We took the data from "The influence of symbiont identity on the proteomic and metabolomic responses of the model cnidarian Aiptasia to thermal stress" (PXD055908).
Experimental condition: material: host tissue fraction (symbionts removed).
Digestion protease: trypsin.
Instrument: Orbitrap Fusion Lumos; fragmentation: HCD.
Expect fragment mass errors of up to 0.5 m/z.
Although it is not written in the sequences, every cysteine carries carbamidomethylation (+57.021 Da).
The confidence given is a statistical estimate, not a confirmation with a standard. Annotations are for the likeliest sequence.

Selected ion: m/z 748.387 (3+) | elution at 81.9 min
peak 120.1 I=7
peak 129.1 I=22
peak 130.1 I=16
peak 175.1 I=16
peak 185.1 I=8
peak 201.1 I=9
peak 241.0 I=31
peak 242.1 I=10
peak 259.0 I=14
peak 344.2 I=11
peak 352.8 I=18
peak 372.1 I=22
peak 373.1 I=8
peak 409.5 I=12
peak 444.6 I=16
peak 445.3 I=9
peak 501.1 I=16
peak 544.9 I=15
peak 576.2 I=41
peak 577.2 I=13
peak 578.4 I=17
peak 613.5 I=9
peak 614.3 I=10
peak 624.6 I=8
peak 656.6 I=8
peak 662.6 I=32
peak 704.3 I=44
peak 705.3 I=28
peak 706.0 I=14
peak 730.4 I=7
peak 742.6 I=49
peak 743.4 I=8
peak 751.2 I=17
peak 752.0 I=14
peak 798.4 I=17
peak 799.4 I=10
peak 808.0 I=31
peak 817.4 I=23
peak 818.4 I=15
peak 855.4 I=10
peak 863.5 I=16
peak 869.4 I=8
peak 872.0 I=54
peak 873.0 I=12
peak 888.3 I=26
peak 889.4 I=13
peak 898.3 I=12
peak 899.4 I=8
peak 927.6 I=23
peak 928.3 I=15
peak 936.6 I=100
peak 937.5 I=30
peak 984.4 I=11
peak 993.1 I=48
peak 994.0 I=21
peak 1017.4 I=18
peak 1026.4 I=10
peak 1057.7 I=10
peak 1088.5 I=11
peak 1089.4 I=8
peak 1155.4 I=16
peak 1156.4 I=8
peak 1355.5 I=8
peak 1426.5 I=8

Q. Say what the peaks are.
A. 175.1 = y1, 576.2 = y4, 704.3 = y5, 352.8 = y5^2+, 817.4 = y6, 888.3 = y7, 444.6 = y7^2+, 1017.4 = y8, 1088.5 = y9, 544.9 = y9^2+, 751.2 = y12^2+, 808.0 = y13^2+, 872.0 = y14^2+, 936.6 = y15^2+, 624.6 = y15^3+, 993.1 = y16^2+, 662.6 = y16^3+, 1057.7 = y17^2+, 259.0 = b2, 372.1 = b3, 501.1 = b4, 898.3 = b7, 1026.4 = b8, 1155.4 = b9, 578.4 = b9^2+, 614.3 = b10^2+, 1355.5 = b11, 1426.5 = b12, 927.6 = y15-H2O^2+, 241.0 = b2-H2O, 344.2 = a3, 742.6 = p-H2O^3+, 577.2 = y4 13C, 818.4 = y6 13C, 889.4 = y7 13C, 899.4 = b7 13C, 1089.4 = y9 13C, 1156.4 = b9 13C

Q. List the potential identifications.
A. (+42.01)-SELEQLRQEAEALKCQIR
P(correct): 0.99
Could also be: nothing close

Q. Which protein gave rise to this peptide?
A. Uncharacterized protein (A0A913XUB9), residues 2 to 19.

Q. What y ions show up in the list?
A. y1, y4, y5, y6, y7, y8, y9, y12, y13, y14, y15, y16 and y17.

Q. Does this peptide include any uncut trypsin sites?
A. Yes, 2: after R7 and K14.

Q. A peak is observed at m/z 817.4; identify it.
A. The signal at m/z 817.4 corresponds to y6, namely the last 6 residues (LKCQIR), charge 1+.